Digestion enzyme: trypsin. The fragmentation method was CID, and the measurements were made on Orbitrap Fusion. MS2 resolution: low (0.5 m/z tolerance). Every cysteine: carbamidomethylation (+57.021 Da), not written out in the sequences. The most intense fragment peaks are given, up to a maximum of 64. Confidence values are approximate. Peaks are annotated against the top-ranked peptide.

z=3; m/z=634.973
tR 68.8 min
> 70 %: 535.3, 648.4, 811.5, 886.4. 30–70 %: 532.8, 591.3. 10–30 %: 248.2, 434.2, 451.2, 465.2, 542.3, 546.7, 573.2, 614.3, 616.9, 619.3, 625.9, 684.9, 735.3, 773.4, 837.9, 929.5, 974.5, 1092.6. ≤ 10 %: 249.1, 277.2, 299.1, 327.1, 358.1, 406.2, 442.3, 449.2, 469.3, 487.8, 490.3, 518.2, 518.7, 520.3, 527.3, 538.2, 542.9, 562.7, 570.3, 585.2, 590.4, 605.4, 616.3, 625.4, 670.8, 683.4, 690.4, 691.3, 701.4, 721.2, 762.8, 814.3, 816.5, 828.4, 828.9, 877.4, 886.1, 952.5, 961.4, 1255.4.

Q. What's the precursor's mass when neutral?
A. 1901.897 Da, calculated as (m/z − 1.00728) × 3.

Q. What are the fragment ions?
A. 248.2 -> y2, 434.2 -> y4, 535.3 -> y5, 648.4 -> y6, 811.5 -> y7, 974.5 -> y8, 487.8 -> y8^2, 773.4 -> y13^2, 837.9 -> y14^2, 886.4 -> y15^2, 591.3 -> y15^3, 358.1 -> b3, 573.2 -> b5, 701.4 -> b6, 816.5 -> b7, 929.5 -> b8, 465.2 -> b8^2, 1092.6 -> b9, 546.7 -> b9^2, 684.9 -> b11^2, 735.3 -> b12^2, 828.4 -> b14^2, 518.2 -> y5-17, 877.4 -> y15-18^2, 683.4 -> b6-18, 619.3 -> b10-18^2

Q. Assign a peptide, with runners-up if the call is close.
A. MPESQKDIYYITGETK (0.99)

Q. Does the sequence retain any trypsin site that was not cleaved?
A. Yes, 1: after K6.

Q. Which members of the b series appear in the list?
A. b3, b5, b6, b7, b8, b9, b11, b12 and b14.

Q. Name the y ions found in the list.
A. y2, y4, y5, y6, y7, y8, y13, y14 and y15.